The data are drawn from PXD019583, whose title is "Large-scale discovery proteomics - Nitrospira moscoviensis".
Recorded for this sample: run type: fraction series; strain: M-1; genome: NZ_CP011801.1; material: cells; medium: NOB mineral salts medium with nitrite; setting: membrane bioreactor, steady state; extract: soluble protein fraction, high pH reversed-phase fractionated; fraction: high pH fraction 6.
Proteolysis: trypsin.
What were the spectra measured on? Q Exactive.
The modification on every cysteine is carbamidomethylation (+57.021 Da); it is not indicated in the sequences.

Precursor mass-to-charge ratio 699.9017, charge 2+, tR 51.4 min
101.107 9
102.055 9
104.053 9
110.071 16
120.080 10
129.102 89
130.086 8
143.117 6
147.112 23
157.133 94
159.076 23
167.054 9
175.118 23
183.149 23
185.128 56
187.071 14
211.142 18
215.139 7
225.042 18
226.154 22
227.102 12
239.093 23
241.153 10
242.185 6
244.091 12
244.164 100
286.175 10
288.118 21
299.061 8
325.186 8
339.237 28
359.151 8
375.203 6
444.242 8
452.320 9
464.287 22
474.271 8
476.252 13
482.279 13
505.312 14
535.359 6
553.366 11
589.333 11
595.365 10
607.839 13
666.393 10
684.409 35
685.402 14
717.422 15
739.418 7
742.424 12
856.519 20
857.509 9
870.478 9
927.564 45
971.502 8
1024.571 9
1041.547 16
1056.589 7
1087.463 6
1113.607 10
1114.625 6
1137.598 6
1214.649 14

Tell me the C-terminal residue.
Lysine, written K.

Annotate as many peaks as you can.
immonium K: 101.11
immonium E: 102.06
immonium M: 104.05
y1-H2O: 129.10
y1-NH3: 130.09
y1: 147.11
a2: 157.13
b2: 185.13
y2-H2O: 226.15
y2: 244.16
b3: 286.18
TGE internal: 288.12
b4-H2O: 325.19
PLK internal: 339.24
y3: 375.20
PLKI internal: 452.32
y8²⁺: 464.29
KITM internal: 474.27
y4: 476.25
PLKIT internal: 553.37
y5: 589.33
y11²⁺: 607.84
PLKITM internal: 684.41
y6: 717.42
y8: 927.56

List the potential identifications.
ALTGEPLKITMPK
Reliability: 0.99
Likely interfering peptide: GEGLGNQFLGHIR [z=2] - y1 175.12, b2 187.07, b3 244.09, y4 482.28, y5 595.37, y9 1041.55